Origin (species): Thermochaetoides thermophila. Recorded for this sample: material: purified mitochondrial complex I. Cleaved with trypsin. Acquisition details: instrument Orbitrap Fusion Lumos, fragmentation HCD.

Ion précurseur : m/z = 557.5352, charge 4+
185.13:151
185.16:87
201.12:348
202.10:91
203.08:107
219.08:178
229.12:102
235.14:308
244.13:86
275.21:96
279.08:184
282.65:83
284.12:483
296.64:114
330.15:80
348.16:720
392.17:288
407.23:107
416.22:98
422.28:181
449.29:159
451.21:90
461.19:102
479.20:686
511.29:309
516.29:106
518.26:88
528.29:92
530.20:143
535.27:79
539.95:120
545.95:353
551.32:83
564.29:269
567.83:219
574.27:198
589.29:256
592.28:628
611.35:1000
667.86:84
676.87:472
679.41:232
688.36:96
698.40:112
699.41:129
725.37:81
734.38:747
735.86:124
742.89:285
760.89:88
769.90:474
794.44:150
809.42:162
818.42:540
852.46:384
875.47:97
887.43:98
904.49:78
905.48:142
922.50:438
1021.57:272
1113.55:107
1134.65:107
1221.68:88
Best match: SLM[Oxidation]MLPADMSLVQDKEFKK, 0.98
Modified residues: oxidation on M3 | Molecular formula: C97H163N23O30S3 | Monoisotopic mass: 2226.1098 Da | Protein match: Peroxidase (CTHT_0054130, G0SBM7) | Residues: 293-311 | Organism: Chaetomium thermophilum | Observed mass: 2226.112 Da
Ions assigned: 275.21: y2 +KK | 422.28: y3 +F | 551.32: y4 +E | 679.41: y5 +K | 794.44: y6 +D | 922.50: y7 +Q | 1021.57: y8 +V | 511.29: y8²⁺ | 1134.65: y9 +L | 567.83: y9²⁺ | 1221.68: y10 +S | 611.35: y10²⁺ | 676.87: y11²⁺ +M | 734.38: y12²⁺ +D | 769.90: y13²⁺ +A | 818.42: y14²⁺ +P | 545.95: y14³⁺ | 201.12: b2 +SL | 348.16: b3 +M[Oxidation] | 479.20: b4 +M | 592.28: b5 +L | 904.49: y7-H2O | 905.48: y7-NH3 | 667.86: y11-H2O²⁺ | 725.37: y12-H2O²⁺ | 760.89: y13-H2O²⁺ | 809.42: y14-H2O²⁺ | 330.15: b3-H2O | 461.19: b4-H2O | 528.29: b5-CH4SO | 574.27: b5-H2O | 451.21: a4 | 564.29: a5 | 219.08: int(MS) | 244.13: int(DK) | 279.08: int(M[Oxidation]M) | 284.12: int(PAD) | 392.17: int(LM[Oxidation]M)